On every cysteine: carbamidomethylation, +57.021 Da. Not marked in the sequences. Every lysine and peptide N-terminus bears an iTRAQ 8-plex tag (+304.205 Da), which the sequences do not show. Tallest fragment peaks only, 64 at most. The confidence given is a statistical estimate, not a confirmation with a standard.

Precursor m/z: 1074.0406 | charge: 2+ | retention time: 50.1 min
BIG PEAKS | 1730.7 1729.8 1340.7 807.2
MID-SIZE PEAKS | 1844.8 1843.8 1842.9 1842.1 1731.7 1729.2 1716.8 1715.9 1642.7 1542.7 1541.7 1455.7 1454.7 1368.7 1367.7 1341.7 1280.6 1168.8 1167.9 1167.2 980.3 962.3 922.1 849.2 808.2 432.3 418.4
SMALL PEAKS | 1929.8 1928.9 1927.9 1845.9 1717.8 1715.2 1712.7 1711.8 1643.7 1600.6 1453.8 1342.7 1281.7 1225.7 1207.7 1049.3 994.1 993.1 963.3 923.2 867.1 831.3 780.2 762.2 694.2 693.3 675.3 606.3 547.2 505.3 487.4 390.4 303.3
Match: LSTSSSISSADLFDEQR
ID confidence: 0.99
Calculated mass: 2146.0697 Da
Precursor mass error: -1.4 ppm
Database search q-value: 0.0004
Assignments: 303.3 y(2)+ | 390.4 a(1)+ | 418.4 b(1)+ | 432.3 y(3)+ | 487.4 b(2)-H2O+ | 505.3 b(2)+ | 547.2 y(4)+ | 606.3 b(3)+ | 693.3 b(4)+ | 694.2 y(5)+ | 1207.7 b(10)-H2O+ | 1225.7 b(10)+ | 1280.6 y(11)+ | 1281.7 y(11)+ 13C | 1340.7 b(11)+ | 1341.7 b(11)+ 13C | 1367.7 y(12)+ | 1368.7 y(12)+ 13C | 1453.8 b(12)+ | 1454.7 y(13)+ | 1455.7 y(13)+ 13C | 1541.7 y(14)+ | 1542.7 y(14)+ 13C | 1642.7 y(15)+ | 1643.7 y(15)+ 13C | 1711.8 y(16)-H2O+ | 1715.9 b(14)+ | 1716.8 b(14)+ 13C | 1729.8 y(16)+ | 1730.7 y(16)+ 13C

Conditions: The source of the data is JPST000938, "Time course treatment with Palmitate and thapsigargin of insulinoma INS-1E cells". Source species: Rattus rattus. Conditions of this sample: material: INS-1E insulinoma cells; strain: INS-1E. Proteins were digested with trypsin. Acquired on LTQ Orbitrap Velos with CID. MS2 resolution: low (0.5 m/z tolerance).